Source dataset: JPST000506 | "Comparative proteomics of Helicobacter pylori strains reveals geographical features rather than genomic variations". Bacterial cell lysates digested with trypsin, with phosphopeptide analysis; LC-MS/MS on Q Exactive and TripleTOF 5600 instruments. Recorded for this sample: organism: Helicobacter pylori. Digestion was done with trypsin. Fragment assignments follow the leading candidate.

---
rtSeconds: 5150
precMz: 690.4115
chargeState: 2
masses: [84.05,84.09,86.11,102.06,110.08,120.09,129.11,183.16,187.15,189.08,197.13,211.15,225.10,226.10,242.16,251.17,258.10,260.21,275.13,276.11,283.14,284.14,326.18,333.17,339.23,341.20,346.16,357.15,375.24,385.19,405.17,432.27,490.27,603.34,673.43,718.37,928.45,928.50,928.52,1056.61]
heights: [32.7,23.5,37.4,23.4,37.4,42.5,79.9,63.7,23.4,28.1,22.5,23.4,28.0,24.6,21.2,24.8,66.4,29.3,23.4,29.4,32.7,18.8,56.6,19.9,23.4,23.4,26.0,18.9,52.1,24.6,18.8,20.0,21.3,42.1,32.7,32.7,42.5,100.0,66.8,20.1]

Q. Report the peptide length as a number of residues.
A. A total of 12 residues.

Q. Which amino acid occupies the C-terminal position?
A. Arginine (R).

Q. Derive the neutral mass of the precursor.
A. From (m/z − 1.00728) × 2 we get 1378.808 Da.

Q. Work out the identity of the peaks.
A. 375.24 [y3], 490.27 [y4], 603.34 [y5], 718.37 [y6], 928.50 [y8], 1056.61 [y9], 211.15 [b2], 339.23 [internal PLK], 129.11 [R immonium]

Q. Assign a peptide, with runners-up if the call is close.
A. IPLKPLDLDLSR
Confidence: 0.99
Alternatives: none

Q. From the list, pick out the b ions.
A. b2.